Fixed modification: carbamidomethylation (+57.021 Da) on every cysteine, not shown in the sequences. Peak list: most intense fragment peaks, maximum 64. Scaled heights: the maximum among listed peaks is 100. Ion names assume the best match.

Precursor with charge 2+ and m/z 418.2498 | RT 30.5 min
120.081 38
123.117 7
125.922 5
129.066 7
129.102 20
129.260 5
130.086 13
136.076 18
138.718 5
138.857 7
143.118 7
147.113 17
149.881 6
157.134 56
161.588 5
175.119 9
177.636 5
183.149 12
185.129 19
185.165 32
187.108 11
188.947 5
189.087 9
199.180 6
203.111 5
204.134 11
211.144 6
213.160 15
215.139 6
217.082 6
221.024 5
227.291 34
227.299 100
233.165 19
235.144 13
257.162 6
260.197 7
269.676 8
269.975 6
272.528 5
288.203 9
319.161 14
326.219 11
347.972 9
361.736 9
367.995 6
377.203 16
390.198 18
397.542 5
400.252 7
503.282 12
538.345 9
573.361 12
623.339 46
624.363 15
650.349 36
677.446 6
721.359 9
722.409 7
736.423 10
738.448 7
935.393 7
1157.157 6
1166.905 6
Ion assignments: nothing assigned
Rank 1: no peptide assigned
Observed mass: 834.485 Da

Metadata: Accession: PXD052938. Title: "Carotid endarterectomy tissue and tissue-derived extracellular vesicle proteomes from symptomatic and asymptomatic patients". Taxon: Homo sapiens. The digesting enzyme was trypsin. Acquired on Orbitrap Exploris 480 with HCD.